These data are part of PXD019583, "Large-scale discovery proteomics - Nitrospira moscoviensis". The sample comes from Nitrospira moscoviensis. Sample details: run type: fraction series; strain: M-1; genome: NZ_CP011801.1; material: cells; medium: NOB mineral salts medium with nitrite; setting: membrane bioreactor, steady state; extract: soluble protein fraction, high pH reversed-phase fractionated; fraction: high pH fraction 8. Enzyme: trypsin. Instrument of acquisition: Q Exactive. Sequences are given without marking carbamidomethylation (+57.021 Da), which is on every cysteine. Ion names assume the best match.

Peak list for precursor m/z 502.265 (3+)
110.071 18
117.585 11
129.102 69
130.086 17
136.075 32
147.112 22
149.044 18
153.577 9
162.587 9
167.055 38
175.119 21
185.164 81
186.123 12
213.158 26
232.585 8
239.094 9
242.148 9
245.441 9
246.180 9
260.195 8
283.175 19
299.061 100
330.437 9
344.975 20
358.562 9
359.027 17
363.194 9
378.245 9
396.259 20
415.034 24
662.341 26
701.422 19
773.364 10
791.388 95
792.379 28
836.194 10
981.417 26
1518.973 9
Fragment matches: {"y1+ +K": 147.11, "y2+ +V": 246.18, "y8+": 981.42, "b3+ +KPG": 283.18, "y1-H2O+": 129.10, "y1-NH3+": 130.09, "Y immonium": 136.08}
Top candidate: KPGKLPADCYEVK (90%)
PTMs: only the fixed ones
Matched intensity: 22%
Protein: Adenine phosphoribosyltransferase (apt, A0A0K2G9E4)
Measured neutral mass: 1503.773 Da
Order taken from the database: K1-G3, K4-L5, P6-E11